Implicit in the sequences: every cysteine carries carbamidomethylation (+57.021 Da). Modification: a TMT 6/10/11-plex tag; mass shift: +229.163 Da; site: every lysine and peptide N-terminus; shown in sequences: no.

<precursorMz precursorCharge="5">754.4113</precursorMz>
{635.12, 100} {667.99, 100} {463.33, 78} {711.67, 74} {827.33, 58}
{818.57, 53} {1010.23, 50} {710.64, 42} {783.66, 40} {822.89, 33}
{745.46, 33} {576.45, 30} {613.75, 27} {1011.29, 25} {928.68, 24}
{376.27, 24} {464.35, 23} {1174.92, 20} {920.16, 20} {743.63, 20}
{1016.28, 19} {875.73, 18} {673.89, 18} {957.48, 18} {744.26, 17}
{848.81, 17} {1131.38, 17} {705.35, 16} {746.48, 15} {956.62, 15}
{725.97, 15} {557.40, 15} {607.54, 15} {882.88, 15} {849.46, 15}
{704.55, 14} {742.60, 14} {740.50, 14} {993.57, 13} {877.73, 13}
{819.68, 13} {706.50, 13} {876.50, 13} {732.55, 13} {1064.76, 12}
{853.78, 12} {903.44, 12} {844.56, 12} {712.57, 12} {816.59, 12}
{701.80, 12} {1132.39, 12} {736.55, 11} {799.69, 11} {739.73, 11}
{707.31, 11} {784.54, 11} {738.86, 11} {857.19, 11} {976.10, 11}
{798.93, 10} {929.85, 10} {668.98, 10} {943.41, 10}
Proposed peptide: VIDPVTGKPCAGTTYLESPLSSETTQLSK with an M+1 precursor
P(correct): 0.85
Alternatives: something else (confidence 0.15)
Bond coverage: 13 of 28 | Protein match: Small ribosomal subunit protein uS17m (MRPS17, Q9Y2R5) | Position in protein: 91-119 | Organism: Homo sapiens | Stretches of unproven order: V1-D3, P4-K8, P9-A11, P19-T25
Ions assigned:
{635.12, 100}(b8++) {667.99, 100}(unassigned) {463.33, 78}(y2) {711.67, 74}(unassigned) {827.33, 58}(b12++)
{818.57, 53}(y13++) {1010.23, 50}(b15++) {710.64, 42}(y11++) {783.66, 40}(unassigned) {822.89, 33}(unassigned)
{745.46, 33}(unassigned) {576.45, 30}(y3) {613.75, 27}(unassigned) {1011.29, 25}(unassigned) {928.68, 24}(b14++)
{376.27, 24}(y1) {464.35, 23}(y2 isotope) {1174.92, 20}(b18++) {920.16, 20}(unassigned) {743.63, 20}(unassigned)
{1016.28, 19}(unassigned) {875.73, 18}(unassigned) {673.89, 18}(unassigned) {957.48, 18}(unassigned) {744.26, 17}(unassigned)
{848.81, 17}(unassigned) {1131.38, 17}(b17++) {705.35, 16}(unassigned) {746.48, 15}(unassigned) {956.62, 15}(y15++)
{725.97, 15}(unassigned) {557.40, 15}(b3) {607.54, 15}(unassigned) {882.88, 15}(unassigned) {849.46, 15}(unassigned)
{704.55, 14}(y4) {742.60, 14}(unassigned) {740.50, 14}(unassigned) {993.57, 13}(unassigned) {877.73, 13}(unassigned)
{819.68, 13}(unassigned) {706.50, 13}(unassigned) {876.50, 13}(unassigned) {732.55, 13}(unassigned) {1064.76, 12}(unassigned)
{853.78, 12}(unassigned) {903.44, 12}(unassigned) {844.56, 12}(unassigned) {712.57, 12}(unassigned) {816.59, 12}(unassigned)
{701.80, 12}(unassigned) {1132.39, 12}(unassigned) {736.55, 11}(unassigned) {799.69, 11}(unassigned) {739.73, 11}(unassigned)
{707.31, 11}(unassigned) {784.54, 11}(unassigned) {738.86, 11}(unassigned) {857.19, 11}(unassigned) {976.10, 11}(unassigned)
{798.93, 10}(b11++) {929.85, 10}(unassigned) {668.98, 10}(unassigned) {943.41, 10}(unassigned)

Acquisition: The sample material stems from Homo sapiens. Protease used: trypsin. Data were collected with CID fragmentation on Orbitrap Fusion Lumos. Fragment tolerance: 0.5 m/z.